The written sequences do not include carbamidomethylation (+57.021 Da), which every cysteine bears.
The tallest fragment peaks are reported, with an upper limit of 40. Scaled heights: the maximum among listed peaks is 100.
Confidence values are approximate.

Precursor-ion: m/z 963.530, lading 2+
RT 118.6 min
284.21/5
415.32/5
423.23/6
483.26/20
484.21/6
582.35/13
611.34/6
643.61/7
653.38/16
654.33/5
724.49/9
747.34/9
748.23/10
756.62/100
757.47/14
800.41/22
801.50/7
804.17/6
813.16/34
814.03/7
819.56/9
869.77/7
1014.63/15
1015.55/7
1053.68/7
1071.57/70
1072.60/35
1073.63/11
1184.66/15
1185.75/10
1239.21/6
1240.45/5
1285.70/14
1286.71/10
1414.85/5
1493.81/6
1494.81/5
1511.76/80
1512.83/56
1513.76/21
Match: STILPETIGLTFAVHNGR
How sure: very strong, 99%
Mods: none | Theoretical neutral mass: 1925.0371 Da | Matched intensity: 86% | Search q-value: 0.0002 | Protein's organism: Bdellovibrio bacteriovorus | Precursor neutral mass: 1925.045 Da
Labelled peaks: b3-H2O+ (284.21), b4+ (415.32), y4+ (483.26), y4+ isotope (484.21), y5+ (582.35), y12++ (643.61), y6+ (653.38), y6+ isotope (654.33), b7-H2O+ (724.49), y14-H2O++ (747.34), y14++ (756.62), y7+ (800.41), y7+ isotope (801.50), y15-H2O++ (804.17), y15++ (813.16), y16++ (869.77), y9+ (1014.63), y9+ isotope (1015.55), y10-H2O+ (1053.68), y10+ (1071.57), y10+ isotope (1072.60), y11+ (1184.66), y11+ isotope (1185.75), y12+ (1285.70), y12+ isotope (1286.71), y13+ (1414.85), y14-H2O+ (1493.81), y14+ (1511.76), y14+ isotope (1512.83)

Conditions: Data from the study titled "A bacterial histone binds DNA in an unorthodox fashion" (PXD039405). Sample conditions: organism: Bdellovibrio bacteriovorus; material: cells; extract: sucrose gradient top fraction (soluble cytosolic proteins); method: LTQ Orbitrap Velos, CID, 120 min stepped gradient. Proteolytic enzyme: trypsin. Fragmentation type: CID. Fragment tolerance: 0.5 m/z.